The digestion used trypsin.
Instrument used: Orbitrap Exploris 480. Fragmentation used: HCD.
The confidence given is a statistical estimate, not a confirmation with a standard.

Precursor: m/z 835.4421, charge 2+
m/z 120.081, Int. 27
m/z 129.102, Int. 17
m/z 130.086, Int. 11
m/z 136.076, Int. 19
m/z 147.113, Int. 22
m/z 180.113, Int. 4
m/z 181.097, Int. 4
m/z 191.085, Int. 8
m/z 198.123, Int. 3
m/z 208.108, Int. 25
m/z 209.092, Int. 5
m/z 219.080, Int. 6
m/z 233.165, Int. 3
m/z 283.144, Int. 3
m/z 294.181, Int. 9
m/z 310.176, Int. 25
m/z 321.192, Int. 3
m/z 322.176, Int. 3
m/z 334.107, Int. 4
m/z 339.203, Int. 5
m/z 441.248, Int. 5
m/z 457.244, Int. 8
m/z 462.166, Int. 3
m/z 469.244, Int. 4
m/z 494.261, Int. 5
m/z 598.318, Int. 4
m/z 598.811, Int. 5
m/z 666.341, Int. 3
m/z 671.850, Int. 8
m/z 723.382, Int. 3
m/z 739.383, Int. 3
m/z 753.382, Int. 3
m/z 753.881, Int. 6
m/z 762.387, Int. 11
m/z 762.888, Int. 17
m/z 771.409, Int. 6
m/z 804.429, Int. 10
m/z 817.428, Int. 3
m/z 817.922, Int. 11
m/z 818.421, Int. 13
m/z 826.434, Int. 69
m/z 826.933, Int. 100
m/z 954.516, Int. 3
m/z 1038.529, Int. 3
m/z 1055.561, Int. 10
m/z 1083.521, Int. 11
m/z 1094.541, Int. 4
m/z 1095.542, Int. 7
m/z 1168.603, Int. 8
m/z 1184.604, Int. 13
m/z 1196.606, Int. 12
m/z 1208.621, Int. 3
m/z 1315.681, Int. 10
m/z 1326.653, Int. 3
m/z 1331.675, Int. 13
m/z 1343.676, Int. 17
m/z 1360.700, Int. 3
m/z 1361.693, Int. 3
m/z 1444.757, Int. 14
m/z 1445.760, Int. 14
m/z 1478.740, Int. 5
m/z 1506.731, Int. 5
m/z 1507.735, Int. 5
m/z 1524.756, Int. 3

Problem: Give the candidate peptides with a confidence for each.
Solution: QPLFETNRNLFYK - confident, 99%

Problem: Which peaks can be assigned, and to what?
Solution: 120.081 = imm F | 129.102 = y1-H2O+ | 130.086 = y1-NH3+ | 136.076 = imm Y | 147.113 = y1+ | 198.123 = a2+ | 208.108 = b2-H2O+ | 209.092 = b2-NH3+ | 310.176 = y2+ | 321.192 = b3-H2O+ | 322.176 = b3-NH3+ | 339.203 = b3+ | 457.244 = y3+ | 469.244 = b4-NH3+ | 598.318 = b10-H2O++ | 598.811 = b10-NH3++ | 666.341 = y10++ | 671.850 = b11-H2O++ | 753.382 = b12-H2O++ | 753.881 = b12-H2O++ M+1 | 762.387 = b12++ | 762.888 = y12-NH3++ | 771.409 = y12++ | 826.434 = p-H2O++ | 826.933 = p-NH3++ | 954.516 = y7+ | 1038.529 = y8-NH3+ | 1055.561 = y8+ | 1083.521 = b9-NH3+ | 1184.604 = y9+ | 1196.606 = b10-NH3+ | 1331.675 = y10+ | 1343.676 = b11-NH3+ | 1360.700 = b11+ | 1361.693 = b11+ M+1 | 1444.757 = y11+ | 1445.760 = y11+ M+1 | 1506.731 = b12-NH3+ | 1507.735 = b12-NH3+ M+1

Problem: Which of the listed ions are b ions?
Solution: b3, b11 and b12.